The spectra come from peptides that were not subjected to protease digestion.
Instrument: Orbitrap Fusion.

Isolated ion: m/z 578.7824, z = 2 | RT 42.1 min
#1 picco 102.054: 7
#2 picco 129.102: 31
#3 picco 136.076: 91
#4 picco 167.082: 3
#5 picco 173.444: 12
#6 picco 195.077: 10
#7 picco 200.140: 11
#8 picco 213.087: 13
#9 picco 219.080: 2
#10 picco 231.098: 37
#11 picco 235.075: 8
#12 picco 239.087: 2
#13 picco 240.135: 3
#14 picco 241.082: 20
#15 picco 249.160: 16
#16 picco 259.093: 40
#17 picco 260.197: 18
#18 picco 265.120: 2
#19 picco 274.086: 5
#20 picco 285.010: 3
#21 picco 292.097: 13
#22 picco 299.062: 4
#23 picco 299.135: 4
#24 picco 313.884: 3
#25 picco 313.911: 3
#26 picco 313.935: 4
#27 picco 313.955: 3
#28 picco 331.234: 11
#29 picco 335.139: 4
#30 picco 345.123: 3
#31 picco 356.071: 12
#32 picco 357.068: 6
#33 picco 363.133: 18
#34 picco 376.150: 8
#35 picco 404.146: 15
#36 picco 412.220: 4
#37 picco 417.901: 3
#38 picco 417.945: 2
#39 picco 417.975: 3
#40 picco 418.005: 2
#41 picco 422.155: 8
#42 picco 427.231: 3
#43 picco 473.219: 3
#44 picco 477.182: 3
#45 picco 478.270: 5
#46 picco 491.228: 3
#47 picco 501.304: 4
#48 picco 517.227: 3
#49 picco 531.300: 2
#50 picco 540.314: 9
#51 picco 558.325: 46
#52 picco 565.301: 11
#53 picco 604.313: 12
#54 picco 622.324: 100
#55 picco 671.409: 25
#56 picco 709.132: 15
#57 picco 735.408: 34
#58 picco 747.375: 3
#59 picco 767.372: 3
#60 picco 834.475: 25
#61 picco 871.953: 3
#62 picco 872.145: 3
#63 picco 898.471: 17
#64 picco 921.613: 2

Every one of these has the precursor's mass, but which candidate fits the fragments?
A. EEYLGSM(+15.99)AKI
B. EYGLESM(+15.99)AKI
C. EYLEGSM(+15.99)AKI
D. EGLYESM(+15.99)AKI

It's A: EEYLGSM(+15.99)AKI. In terms of matched b and y ions, the counts are 9 for A, 4 for B, 5 for C and 4 for D.

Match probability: 99%
Ions assigned: 102.054 is a(1) | 136.076 is Imm-Y | 200.140 is AK internal | 219.080 is M(+15.99)A internal | 231.098 is a(2) | 235.075 is SM(+15.99) internal | 241.082 is b(2)-H2O | 259.093 is b(2) | 260.197 is y(2) | 274.086 is GSM(+15.99)-H2O internal | 292.097 is GSM(+15.99) internal | 331.234 is y(3) | 363.133 is GSM(+15.99)A internal | 404.146 is b(3)-H2O | 422.155 is b(3) | 478.270 is y(4) | 501.304 is y(5)-CH4SO | 517.227 is b(4)-H2O | 558.325 is y(6)-CH4SO | 565.301 is y(5) | 604.313 is y(6)-H2O | 622.324 is y(6) | 671.409 is y(7)-CH4SO | 735.408 is y(7) | 834.475 is y(8)-CH4SO | 898.471 is y(8)